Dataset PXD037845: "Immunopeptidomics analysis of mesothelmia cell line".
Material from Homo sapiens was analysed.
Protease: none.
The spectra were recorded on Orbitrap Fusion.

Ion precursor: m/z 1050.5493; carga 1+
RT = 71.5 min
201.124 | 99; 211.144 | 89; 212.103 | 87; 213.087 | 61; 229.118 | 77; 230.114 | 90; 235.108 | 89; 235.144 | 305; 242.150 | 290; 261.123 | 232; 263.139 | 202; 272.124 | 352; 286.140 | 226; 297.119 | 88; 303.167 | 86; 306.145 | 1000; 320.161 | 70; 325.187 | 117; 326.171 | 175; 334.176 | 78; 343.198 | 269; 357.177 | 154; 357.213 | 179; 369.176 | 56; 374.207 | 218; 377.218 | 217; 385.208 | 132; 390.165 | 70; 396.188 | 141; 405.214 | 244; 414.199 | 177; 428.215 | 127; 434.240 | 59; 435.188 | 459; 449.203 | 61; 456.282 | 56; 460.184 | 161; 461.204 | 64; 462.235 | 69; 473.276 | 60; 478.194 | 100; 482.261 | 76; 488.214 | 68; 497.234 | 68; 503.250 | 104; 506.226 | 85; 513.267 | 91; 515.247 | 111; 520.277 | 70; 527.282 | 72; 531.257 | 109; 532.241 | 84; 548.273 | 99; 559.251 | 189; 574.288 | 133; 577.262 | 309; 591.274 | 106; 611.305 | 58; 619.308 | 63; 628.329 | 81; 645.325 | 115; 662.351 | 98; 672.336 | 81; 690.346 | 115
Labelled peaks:
272.124: int. VGD
286.140: int. GDL
306.145: b3
320.161: int. YVG
334.176: int. AYV
343.198: y3-H2O
357.177: int. DLQ
377.218: a4
385.208: int. VGDL
405.214: b4
414.199: int. GDLQ
434.240: a5
435.188: int. YVGD
456.282: y4-H2O
462.235: b5
559.251: b6-H2O
577.262: b6
628.329: y6-H2O
662.351: a7
672.336: b7-H2O
690.346: b7
Top candidate: AAYVGDLQTL [0.99]
Elemental formula: C47H75N11O16
Mass error: +2.6 ppm
Explained intensity: 48%
Cleavages seen: 5 of 9
Taxon: Homo sapiens